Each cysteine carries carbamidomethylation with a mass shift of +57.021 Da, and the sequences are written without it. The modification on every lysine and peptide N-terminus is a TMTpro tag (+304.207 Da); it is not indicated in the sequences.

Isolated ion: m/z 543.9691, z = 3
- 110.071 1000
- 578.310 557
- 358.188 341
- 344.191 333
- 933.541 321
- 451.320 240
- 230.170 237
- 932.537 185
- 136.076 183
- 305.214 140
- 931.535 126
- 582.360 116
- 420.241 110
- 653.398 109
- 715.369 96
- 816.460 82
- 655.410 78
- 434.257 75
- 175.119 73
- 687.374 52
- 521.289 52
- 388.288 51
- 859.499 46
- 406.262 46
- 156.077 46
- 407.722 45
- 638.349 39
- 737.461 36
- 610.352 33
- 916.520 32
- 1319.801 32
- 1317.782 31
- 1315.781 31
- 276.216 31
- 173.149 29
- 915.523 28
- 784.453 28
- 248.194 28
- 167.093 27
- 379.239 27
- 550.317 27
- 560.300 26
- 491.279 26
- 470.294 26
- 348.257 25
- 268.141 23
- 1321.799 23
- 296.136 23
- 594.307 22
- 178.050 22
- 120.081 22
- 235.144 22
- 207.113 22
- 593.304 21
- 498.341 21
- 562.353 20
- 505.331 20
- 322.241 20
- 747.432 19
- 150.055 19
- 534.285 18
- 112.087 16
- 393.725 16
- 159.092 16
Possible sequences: {"DTGHVYAMK": "99%"}
Molecular formula: C60[13C]14H118N14[15N]4O20S
Calculated mass: 1628.8842 Da
Error: +0.8 ppm
Bond coverage: 8 of 8
Order not shown by the fragments: none
What each peak is:
- 110.071 1000 [imm H]
- 578.310 557 [b3]
- 358.188 341 [b4 2+]
- 344.191 333 [?]
- 933.541 321 [?]
- 451.320 240 [y1]
- 230.170 237 [?]
- 932.537 185 [?]
- 136.076 183 [imm Y]
- 305.214 140 [cleaved tag]
- 931.535 126 [?]
- 582.360 116 [y2]
- 420.241 110 [b1]
- 653.398 109 [y3]
- 715.369 96 [b4]
- 816.460 82 [y4]
- 655.410 78 [?]
- 434.257 75 [?]
- 175.119 73 [?]
- 687.374 52 [a4]
- 521.289 52 [b2]
- 388.288 51 [?]
- 859.499 46 [?]
- 406.262 46 [?]
- 156.077 46 [?]
- 407.722 45 [b5 2+]
- 638.349 39 [?]
- 737.461 36 [?]
- 610.352 33 [?]
- 916.520 32 [y5 iso1]
- 1319.801 32 [?]
- 1317.782 31 [?]
- 1315.781 31 [?]
- 276.216 31 [?]
- 173.149 29 [?]
- 915.523 28 [y5]
- 784.453 28 [?]
- 248.194 28 [?]
- 167.093 27 [?]
- 379.239 27 [?]
- 550.317 27 [a3]
- 560.300 26 [b3-H2O]
- 491.279 26 [?]
- 470.294 26 [?]
- 348.257 25 [?]
- 268.141 23 [?]
- 1321.799 23 [?]
- 296.136 23 [internal TGH]
- 594.307 22 [?]
- 178.050 22 [?]
- 120.081 22 [?]
- 235.144 22 [?]
- 207.113 22 [?]
- 593.304 21 [?]
- 498.341 21 [?]
- 562.353 20 [?]
- 505.331 20 [?]
- 322.241 20 [?]
- 747.432 19 [?]
- 150.055 19 [?]
- 534.285 18 [?]
- 112.087 16 [?]
- 393.725 16 [?]
- 159.092 16 [?]

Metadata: Organism: Homo sapiens. Proteolysis was carried out with trypsin. Spectra were recorded on Orbitrap Exploris 480 using HCD fragmentation.